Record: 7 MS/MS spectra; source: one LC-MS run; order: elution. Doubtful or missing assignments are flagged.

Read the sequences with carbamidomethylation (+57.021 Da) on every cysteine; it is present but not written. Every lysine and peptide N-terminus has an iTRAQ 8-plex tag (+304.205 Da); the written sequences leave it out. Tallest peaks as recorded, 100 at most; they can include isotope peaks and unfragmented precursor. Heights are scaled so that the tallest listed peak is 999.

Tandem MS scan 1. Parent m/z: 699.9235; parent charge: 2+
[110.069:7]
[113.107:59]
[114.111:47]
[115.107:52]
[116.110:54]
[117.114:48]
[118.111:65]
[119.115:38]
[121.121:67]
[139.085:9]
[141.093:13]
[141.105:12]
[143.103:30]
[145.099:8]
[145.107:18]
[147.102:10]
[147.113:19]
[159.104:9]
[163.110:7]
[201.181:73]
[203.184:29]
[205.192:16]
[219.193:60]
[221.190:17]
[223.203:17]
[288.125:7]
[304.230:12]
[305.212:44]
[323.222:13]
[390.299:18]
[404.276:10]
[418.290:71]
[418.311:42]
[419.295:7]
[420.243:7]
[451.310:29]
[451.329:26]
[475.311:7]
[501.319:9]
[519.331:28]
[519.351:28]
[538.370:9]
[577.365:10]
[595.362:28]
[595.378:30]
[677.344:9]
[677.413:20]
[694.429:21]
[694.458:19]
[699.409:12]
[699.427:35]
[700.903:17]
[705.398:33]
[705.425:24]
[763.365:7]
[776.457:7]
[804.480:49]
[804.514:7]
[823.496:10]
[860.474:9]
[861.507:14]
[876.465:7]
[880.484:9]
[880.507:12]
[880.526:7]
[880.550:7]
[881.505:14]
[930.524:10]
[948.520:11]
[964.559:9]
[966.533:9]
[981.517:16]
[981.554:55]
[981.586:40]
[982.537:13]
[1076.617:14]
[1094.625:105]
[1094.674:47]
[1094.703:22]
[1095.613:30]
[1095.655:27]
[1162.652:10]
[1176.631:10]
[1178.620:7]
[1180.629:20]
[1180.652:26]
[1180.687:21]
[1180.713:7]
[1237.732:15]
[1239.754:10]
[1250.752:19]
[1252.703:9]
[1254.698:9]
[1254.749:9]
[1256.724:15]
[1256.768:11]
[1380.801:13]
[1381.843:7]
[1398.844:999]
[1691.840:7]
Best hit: LTGEVGSK
Match probability: 99%
Molecular formula: C47[13C]14H107N15[15N]2O19
Peak annotations:
113.107,tag reporter
114.111,tag reporter
115.107,tag reporter
116.110,tag reporter
117.114,tag reporter
118.111,tag reporter
119.115,tag reporter
121.121,tag reporter
305.212,cleaved tag
390.299,a1
418.290,b1
419.295,b1 13C
451.310,y1
519.351,b2
577.365,y3-18
595.378,y3
677.413,y4-17
694.429,y4
705.398,b4
804.480,b5
823.496,y5
861.507,b6
880.507,y6
930.524,b7-18
948.520,b7
981.554,y7
1398.844,parent

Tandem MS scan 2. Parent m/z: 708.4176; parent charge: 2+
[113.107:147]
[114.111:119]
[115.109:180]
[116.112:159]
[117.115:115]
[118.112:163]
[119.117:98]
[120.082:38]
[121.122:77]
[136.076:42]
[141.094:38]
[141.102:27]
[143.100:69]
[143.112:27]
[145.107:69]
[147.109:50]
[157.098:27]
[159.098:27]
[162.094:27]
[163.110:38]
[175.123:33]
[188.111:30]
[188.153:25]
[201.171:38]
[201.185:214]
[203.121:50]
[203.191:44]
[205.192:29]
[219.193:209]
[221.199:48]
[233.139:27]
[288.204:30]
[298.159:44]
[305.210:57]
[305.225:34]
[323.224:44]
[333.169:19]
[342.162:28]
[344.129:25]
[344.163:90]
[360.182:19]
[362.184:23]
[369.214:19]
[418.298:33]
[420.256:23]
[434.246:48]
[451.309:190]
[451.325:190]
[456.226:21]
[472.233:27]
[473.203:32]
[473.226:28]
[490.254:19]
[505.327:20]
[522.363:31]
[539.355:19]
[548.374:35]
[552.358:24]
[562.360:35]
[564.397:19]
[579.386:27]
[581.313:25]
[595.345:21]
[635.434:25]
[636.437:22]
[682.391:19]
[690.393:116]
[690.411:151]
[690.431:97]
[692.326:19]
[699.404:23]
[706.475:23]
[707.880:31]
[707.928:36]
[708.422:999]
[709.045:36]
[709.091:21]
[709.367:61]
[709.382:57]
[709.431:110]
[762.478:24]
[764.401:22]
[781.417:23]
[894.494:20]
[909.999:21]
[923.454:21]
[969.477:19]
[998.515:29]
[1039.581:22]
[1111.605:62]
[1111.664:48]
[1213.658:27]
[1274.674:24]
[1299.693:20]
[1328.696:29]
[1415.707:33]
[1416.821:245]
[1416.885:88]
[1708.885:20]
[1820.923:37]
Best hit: EFEALAK
Match probability: 45%
Next best: EFEAIAK, 45%
These differ only by I and L, which have the same mass.
Peak annotations (best match):
113.107,tag reporter
114.111,tag reporter
115.109,tag reporter
116.112,tag reporter
117.115,tag reporter
118.112,tag reporter
119.117,tag reporter
121.122,tag reporter
451.325,y1
505.327,y2-17
522.363,y2
581.313,b2
635.434,y3
699.404,parent-18(2+)
706.475,y4
708.422,parent(2+)
781.417,b4
894.494,b5

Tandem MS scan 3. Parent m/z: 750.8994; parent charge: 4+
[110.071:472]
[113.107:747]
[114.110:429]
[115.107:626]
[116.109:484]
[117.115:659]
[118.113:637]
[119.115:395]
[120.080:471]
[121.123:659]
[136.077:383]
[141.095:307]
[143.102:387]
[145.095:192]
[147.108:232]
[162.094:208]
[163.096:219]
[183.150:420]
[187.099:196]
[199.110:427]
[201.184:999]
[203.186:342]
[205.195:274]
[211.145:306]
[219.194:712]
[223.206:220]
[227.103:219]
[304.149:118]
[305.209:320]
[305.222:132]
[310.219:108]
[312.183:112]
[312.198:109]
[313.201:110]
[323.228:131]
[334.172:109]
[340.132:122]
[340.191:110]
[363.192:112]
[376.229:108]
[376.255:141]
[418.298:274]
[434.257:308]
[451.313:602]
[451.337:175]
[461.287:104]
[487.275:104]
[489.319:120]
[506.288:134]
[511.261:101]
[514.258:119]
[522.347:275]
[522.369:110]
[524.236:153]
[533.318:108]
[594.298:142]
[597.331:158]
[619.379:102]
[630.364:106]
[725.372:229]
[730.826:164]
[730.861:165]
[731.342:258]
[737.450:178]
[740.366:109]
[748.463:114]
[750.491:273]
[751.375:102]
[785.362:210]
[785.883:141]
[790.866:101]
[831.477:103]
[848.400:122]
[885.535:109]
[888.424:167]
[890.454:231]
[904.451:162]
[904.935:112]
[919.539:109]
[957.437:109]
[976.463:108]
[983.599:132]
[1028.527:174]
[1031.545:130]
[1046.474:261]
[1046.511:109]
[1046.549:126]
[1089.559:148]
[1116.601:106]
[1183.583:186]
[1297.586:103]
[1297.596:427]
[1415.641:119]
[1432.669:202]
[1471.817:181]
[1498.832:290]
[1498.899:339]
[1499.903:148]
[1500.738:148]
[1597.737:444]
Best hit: EYQYSAHNYHPIPIVFSQAK
Match probability: 99%
Molecular formula: C126[13C]14H206N34[15N]2O37
Peak annotations:
110.071,Imm-H
113.107,tag reporter
114.110,tag reporter
115.107,tag reporter
116.109,tag reporter
117.115,tag reporter
118.113,tag reporter
119.115,tag reporter
121.123,tag reporter
136.077,Imm-Y
434.257,b1
451.313,y1
522.347,y2
597.331,b2
725.372,b3
737.450,y4
790.866,b10-17(2+)
888.424,b4
904.451,b12(2+)
983.599,y6
1046.511,b6
1183.583,b7
1297.596,b8
1597.737,b10

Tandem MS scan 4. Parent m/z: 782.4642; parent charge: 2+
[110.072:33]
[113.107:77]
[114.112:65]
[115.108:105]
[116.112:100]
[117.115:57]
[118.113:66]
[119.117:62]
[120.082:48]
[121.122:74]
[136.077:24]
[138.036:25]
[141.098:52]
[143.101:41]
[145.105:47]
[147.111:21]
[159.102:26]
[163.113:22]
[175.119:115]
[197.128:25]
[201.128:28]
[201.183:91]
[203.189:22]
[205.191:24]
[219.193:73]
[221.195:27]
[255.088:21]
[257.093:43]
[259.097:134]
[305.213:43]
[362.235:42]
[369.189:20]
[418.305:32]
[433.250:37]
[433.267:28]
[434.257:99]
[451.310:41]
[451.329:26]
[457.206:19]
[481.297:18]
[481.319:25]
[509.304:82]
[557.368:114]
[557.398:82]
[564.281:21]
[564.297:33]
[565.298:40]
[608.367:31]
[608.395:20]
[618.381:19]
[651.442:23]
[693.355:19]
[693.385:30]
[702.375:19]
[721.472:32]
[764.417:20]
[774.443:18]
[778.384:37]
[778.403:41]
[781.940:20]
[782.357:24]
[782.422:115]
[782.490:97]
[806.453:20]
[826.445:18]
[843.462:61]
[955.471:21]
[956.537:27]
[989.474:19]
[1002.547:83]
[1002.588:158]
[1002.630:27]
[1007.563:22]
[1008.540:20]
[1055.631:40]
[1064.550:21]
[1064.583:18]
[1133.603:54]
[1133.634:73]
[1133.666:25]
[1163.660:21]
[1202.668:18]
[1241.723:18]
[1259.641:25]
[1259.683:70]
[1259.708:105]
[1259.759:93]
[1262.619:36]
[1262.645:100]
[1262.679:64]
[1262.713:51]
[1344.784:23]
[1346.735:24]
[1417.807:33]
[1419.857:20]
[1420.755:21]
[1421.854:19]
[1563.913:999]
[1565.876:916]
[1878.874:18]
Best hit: GFVLGNDGVLLR
Match probability: 90%
Molecular formula: C64[13C]7H118N19[15N]O19
Peak annotations:
113.107,tag reporter
114.112,tag reporter
115.108,tag reporter
116.112,tag reporter
117.115,tag reporter
118.113,tag reporter
119.117,tag reporter
121.122,tag reporter
175.119,y1
305.213,cleaved tag
362.235,b1
481.297,a2
509.304,b2
557.368,y5
608.367,b3
826.445,y8-17
843.462,y8
956.537,y9
1007.563,b7
1055.631,y10
1064.583,b8
1202.668,y11
1259.683,b10-17
1563.913,parent

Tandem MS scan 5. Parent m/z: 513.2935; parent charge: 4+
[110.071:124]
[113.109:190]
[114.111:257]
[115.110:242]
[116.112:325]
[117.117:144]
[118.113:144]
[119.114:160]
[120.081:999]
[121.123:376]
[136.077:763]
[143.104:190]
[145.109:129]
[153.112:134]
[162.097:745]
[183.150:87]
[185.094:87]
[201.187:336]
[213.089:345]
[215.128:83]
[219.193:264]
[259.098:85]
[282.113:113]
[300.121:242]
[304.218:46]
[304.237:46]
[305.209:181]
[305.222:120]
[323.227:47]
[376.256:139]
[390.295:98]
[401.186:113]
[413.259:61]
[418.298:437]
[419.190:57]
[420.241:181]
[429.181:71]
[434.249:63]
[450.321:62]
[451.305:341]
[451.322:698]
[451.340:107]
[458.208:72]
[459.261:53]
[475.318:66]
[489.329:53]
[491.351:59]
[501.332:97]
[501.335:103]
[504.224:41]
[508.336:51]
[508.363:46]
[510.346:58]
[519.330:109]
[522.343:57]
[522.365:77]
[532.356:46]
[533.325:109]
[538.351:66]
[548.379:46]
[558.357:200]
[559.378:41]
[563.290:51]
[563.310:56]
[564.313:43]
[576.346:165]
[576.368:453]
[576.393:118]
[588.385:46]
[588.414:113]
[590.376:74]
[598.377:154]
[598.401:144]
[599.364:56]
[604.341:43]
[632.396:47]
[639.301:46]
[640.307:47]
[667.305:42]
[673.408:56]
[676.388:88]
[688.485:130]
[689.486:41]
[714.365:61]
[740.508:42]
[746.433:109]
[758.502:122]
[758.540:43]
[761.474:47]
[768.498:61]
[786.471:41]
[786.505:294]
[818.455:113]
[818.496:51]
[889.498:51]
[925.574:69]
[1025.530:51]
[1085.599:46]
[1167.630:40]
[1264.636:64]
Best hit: LTGPIPDSFGYFK
Match probability: 99%
Molecular formula: C84[13C]14H148N20[15N]2O25
Peak annotations:
113.109,tag reporter
114.111,tag reporter
115.110,tag reporter
116.112,tag reporter
117.117,tag reporter
118.113,tag reporter
119.114,tag reporter
121.123,tag reporter
136.077,Imm-Y
305.209,cleaved tag
390.295,a1
418.298,b1
451.322,y1
491.351,a2
501.335,b2-18
548.379,a3
558.357,b3-18
576.368,b3
598.377,y2
673.408,b4
758.502,a5
768.498,b5-18
786.505,b5
818.455,y4
1085.599,b8
1264.636,y8

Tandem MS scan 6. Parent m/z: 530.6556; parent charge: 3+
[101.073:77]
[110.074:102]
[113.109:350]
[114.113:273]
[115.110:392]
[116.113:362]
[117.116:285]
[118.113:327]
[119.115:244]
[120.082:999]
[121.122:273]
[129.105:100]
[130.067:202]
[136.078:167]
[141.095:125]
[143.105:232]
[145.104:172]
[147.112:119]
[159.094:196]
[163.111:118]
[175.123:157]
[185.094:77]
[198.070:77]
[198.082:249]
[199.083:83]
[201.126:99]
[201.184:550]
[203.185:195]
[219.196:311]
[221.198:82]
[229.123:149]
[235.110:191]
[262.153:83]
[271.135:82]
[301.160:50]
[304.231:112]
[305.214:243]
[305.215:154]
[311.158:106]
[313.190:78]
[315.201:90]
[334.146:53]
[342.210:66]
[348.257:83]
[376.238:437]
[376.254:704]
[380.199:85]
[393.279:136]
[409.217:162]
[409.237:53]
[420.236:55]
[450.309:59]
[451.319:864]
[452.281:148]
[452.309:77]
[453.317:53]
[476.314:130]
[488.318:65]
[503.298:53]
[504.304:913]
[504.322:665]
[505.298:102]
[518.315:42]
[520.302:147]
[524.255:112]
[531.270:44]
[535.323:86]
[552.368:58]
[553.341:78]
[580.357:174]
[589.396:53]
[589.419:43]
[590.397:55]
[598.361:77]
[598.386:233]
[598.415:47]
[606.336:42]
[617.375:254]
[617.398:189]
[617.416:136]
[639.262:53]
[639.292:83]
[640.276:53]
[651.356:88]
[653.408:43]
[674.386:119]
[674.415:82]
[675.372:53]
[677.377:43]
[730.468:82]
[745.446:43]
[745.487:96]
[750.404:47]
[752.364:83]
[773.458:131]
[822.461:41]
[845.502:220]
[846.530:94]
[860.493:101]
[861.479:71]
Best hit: AQIIDFFK
Match probability: 99%
Molecular formula: C62[13C]14H120N16[15N]2O18
Peak annotations:
113.109,tag reporter
114.113,tag reporter
115.110,tag reporter
116.113,tag reporter
117.116,tag reporter
118.113,tag reporter
119.115,tag reporter
121.122,tag reporter
305.214,cleaved tag
348.257,a1
376.254,b1
451.319,y1
476.314,a2
504.304,b2
535.323,y6-17(2+)
589.396,a3
598.386,y2
617.398,b3
730.468,b4
745.446,y3
845.502,b5
860.493,y4

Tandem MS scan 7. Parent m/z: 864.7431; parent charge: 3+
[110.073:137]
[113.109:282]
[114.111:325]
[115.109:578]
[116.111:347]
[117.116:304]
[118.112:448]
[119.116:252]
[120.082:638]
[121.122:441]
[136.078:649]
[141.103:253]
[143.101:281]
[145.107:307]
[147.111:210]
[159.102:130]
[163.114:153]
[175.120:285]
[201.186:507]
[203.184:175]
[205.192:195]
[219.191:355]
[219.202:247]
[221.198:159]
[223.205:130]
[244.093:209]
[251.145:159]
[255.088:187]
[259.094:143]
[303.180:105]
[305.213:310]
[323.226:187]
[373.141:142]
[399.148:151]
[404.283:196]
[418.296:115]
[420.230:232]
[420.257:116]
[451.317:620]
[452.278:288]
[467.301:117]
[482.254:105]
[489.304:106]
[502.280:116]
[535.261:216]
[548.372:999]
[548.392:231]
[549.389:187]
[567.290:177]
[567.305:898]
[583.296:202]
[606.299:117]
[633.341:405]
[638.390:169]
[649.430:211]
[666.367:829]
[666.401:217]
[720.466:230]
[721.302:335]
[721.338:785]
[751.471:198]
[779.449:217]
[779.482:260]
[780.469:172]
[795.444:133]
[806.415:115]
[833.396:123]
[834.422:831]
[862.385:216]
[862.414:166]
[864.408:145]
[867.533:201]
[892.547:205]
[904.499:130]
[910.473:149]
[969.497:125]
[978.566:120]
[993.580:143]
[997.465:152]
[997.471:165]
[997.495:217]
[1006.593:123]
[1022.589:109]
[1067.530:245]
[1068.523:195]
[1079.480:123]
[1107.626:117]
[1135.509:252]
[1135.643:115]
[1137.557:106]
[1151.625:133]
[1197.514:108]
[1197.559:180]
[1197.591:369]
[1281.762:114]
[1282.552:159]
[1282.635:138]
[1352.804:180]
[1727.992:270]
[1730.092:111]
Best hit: DADDIYAEIFGSEGGDVGSSGAR
Match probability: 99%
Molecular formula: C102[13C]7H166N29[15N]O43
Peak annotations:
113.109,tag reporter
114.111,tag reporter
115.109,tag reporter
116.111,tag reporter
117.116,tag reporter
118.112,tag reporter
119.116,tag reporter
121.122,tag reporter
136.078,Imm-Y
175.120,y1
303.180,y3
305.213,cleaved tag
606.299,b3
633.341,y7
721.338,b4
834.422,b5
862.414,y10
997.471,b6
1135.509,y13
1197.559,b8
1282.552,y14

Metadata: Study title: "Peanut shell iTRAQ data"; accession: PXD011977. Species: Arachis hypogaea. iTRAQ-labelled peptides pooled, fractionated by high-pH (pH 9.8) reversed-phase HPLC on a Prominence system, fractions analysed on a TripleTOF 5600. Conditions of this sample: run type: fraction series; material: shell; extract: high-pH reversed-phase peptide fraction; itraq channels: mixed treatment conditions. The enzyme used for digestion was trypsin. The instrument in this experiment was TripleTOF 5600.